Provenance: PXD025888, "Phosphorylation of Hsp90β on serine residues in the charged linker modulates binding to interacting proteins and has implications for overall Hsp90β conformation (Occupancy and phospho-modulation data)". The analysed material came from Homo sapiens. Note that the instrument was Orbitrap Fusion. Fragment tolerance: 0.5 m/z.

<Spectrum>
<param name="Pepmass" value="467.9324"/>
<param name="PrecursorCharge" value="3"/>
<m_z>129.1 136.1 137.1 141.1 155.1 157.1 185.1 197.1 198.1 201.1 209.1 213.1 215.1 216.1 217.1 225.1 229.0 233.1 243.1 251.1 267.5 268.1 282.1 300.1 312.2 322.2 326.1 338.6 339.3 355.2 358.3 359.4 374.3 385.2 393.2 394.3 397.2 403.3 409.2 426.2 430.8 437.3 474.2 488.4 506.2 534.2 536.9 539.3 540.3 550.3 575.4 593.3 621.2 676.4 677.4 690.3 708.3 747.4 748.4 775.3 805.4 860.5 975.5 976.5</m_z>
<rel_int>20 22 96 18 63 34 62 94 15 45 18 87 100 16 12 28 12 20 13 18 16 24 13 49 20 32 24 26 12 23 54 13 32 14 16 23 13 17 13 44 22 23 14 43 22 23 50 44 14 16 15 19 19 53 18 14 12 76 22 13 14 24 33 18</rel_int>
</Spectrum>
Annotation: y1 +K[+8.0142] (155.1) | y2 +L (268.1) | y3 +S (355.2) | y4 +A (426.2) | y5 +L (539.3) | y6 +H (676.4) | y6++ (338.6) | y7 +A (747.4) | y7++ (374.3) | y8 +I (860.5) | y8++ (430.8) | y9 +D (975.5) | y9++ (488.4) | y10++ +P (536.9) | y10+++ (358.3) | b2 +EL (243.1) | y1-H2O (137.1) | y2-NH3 (251.1) | b2-H2O (225.1) | b3-H2O (312.2) | b7-H2O (708.3) | a2 (215.1) | b4-H2O or y4-NH3 (409.2) | y5 isotope (540.3) | y6 isotope (677.4) | y7 isotope (748.4)
Possible identities: {"ELSPDIAHLASLK[+8.0142]": 0.99}
Modifications: a heavy SILAC label on K13
Chemical formula: C56[13C]6H104N14[15N]2O20
Theoretical neutral mass: 1400.7755 Da
Precursor mass error: -0.1 ppm
Bond coverage: 11 of 12
Order taken from the database: E1-L2